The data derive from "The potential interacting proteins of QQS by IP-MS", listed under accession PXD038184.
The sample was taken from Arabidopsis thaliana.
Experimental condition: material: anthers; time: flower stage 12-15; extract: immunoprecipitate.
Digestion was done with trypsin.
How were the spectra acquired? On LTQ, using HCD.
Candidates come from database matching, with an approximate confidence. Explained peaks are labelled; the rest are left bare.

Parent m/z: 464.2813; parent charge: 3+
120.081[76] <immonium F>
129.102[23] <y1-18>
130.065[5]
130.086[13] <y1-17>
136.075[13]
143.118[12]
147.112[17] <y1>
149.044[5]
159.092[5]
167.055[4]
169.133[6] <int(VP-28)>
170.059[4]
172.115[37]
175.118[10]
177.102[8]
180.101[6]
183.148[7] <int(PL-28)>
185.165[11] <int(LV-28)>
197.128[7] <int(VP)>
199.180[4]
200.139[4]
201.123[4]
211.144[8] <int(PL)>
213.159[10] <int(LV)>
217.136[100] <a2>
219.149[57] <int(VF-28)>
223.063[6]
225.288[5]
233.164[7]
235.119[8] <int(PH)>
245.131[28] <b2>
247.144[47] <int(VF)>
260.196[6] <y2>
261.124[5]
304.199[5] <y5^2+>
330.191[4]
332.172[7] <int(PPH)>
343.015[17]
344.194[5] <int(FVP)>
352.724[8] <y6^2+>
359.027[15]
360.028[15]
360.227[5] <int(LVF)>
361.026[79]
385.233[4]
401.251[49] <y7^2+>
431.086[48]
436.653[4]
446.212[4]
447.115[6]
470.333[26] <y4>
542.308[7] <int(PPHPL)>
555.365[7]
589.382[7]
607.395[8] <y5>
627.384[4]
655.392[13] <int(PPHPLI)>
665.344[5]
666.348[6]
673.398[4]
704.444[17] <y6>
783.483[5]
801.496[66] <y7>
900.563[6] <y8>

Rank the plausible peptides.
MLVFVPPHPLIK
Confidence: very high